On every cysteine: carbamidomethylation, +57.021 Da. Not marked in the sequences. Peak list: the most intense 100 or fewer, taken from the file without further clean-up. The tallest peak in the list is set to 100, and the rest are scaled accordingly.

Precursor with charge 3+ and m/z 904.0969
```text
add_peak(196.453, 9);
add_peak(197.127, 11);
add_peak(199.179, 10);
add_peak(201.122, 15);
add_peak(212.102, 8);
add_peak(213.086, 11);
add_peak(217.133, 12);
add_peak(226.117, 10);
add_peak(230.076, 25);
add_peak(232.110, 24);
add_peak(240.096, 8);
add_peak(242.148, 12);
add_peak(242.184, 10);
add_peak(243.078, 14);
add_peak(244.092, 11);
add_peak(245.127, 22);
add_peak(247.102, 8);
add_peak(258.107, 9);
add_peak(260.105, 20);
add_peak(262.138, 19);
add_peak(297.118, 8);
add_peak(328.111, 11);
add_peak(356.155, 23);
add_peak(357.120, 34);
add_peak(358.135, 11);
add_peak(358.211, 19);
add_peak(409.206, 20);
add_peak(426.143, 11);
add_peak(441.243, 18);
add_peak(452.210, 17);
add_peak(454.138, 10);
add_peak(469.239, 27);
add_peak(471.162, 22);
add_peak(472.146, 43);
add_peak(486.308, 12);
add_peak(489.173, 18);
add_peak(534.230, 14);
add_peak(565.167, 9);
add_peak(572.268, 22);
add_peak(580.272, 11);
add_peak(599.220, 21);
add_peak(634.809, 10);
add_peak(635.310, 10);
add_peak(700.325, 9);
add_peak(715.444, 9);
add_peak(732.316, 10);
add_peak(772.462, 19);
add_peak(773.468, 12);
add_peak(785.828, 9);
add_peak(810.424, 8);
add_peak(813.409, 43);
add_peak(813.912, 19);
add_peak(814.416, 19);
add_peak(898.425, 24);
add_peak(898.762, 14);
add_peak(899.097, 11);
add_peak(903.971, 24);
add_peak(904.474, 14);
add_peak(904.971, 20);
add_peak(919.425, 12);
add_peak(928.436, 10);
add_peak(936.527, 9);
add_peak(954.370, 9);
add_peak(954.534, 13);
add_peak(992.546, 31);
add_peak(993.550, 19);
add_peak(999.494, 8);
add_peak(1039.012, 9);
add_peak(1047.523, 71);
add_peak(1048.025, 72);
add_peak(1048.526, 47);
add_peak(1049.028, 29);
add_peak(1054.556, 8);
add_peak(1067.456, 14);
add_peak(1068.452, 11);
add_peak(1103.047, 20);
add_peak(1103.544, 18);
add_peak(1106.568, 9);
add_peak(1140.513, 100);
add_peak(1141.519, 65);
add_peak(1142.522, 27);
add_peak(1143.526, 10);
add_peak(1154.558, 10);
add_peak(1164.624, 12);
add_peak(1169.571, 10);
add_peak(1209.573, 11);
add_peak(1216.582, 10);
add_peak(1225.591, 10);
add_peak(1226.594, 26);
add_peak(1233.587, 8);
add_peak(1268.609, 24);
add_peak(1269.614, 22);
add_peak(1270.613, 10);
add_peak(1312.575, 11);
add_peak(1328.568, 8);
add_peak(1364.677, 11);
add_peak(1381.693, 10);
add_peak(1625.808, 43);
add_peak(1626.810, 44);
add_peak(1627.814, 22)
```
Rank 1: QMNDQPSGNLPFLKPDDIQYFDK
Estimated confidence: secure, 99%
Mods: none; Calculated monoisotopic mass: 2709.2745 Da; Protein's organism: Sparus aurata; Observed mass: 2709.269 Da; Order not fixed by the main ion series: Q1-M2, N3-D4, P6-L10, P11-F12, P15-D16, D22-K23
Ion assignments:
- 1140.513: y9
- 1048.025: y18^2+ iso1
- 1047.523: y18^2+
- 1141.519: y9 iso1
- 1048.526: y18^2+ iso2
- 1626.810: y13 iso1
- 813.409: y6
- 1625.808: y13
- 472.146: b4-NH3
- 357.120: b3-NH3
- 1049.028: y18^2+ iso3
- 1142.522: y9 iso2
- 469.239: int. PSGNL
- 230.076: int. ND
- 1268.609: y10
- 898.425: precursor-NH3^3+
- 232.110: a2
- 356.155: int. PSGN
- 1627.814: y13 iso2
- 1269.614: y10 iso1
- 471.162: b4-H2O
- 572.268: y4
- 245.127: int. PF
- 599.220: b5-H2O
- 1103.047: y19-NH3^2+
- 260.105: b2
- 409.206: y3
- 814.416: y6 iso1
- 262.138: y2
- 358.211: int. LPF
- 1103.544: y19-NH3^2+ iso1
- 489.173: b4
- 898.762: precursor-NH3^3+ iso1
- 243.078: b2-NH3
- 1067.456: b10-H2O
- 217.133: int. PF-CO
- 242.148: int. IQ
- 486.308: int. PFLK
- 899.097: precursor-NH3^3+ iso2
- 1068.452: b10-H2O iso1
- 328.111: int. PDD
- 244.092: int. DQ
- 1364.677: y11-NH3
- 213.086: int. PD
- 358.135: int. NDQ
- 635.310: y10^2+ iso1
- 226.117: int. QP
- 634.809: y10^2+
- 1270.613: y10 iso2
- 732.316: int. PDDIQY
- 1381.693: y11
- 928.436: y7
- 242.184: int. LK
- 1143.526: y9 iso3
- 954.370: b9-H2O
- 1039.012: y18-NH3^2+
- 700.325: y5

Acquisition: Sample organism: Sparus aurata. Sample details: material: skin mucus; treatment: hypoxia. Cleaved with trypsin. What were the spectra measured on? Q Exactive.